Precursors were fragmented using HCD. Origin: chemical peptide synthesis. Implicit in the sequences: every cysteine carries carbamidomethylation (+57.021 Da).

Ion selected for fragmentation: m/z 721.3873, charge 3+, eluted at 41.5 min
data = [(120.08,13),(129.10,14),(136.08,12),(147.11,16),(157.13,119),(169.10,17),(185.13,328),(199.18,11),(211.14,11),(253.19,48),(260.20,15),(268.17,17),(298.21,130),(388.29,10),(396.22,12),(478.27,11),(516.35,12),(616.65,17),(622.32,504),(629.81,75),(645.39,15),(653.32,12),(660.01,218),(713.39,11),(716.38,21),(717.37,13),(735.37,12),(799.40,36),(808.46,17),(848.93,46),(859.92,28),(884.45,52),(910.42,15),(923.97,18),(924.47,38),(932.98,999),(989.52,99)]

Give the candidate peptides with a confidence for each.
ALLPAVQQEQEFYEQKIK [0.99]

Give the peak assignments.
147.11 = y(1), 260.20 = y(2), 388.29 = y(3), 516.35 = y(4), 645.39 = y(5), 808.46 = y(6), 478.27 = y(7)(2+), 735.37 = y(11)(2+), 799.40 = y(12)(2+), 848.93 = y(13)(2+), 884.45 = y(14)(2+), 932.98 = y(15)(2+), 622.32 = y(15)(3+), 989.52 = y(16)(2+), 660.01 = y(16)(3+), 185.13 = b(2), 298.21 = b(3), 129.10 = y(1)-H2O, 923.97 = y(15)-H2O(2+), 924.47 = y(15)-NH3(2+), 157.13 = a(2), 169.10 = int(PA), 211.14 = int(LP), 268.17 = int(PAV), 396.22 = int(PAVQ), 653.32 = int(PAVQQE), 120.08 = imm F, 136.08 = imm Y